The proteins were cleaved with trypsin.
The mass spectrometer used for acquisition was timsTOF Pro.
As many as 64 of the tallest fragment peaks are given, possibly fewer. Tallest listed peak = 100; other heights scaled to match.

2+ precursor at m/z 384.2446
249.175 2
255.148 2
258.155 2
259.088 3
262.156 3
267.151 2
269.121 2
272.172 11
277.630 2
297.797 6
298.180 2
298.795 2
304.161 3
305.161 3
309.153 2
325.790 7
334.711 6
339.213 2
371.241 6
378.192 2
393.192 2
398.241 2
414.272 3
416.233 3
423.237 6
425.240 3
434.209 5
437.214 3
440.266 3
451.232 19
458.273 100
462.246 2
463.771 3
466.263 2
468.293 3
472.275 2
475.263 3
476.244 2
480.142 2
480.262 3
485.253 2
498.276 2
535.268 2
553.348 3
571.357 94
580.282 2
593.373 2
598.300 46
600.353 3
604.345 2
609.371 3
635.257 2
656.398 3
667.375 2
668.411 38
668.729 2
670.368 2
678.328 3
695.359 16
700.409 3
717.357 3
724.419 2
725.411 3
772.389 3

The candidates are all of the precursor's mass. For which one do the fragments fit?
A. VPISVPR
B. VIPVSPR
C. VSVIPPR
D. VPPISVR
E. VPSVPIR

Candidate A.

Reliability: 0.95
Other candidates: VPLSVPR (prob. 0.05)
Ions assigned (top candidate): y2-NH3 255.148; y2 272.172; y6++ 334.711; y3 371.241; y4-H2O 440.266; y4 458.273; y5-H2O 553.348; y5 571.357; b6 593.373; y6 668.411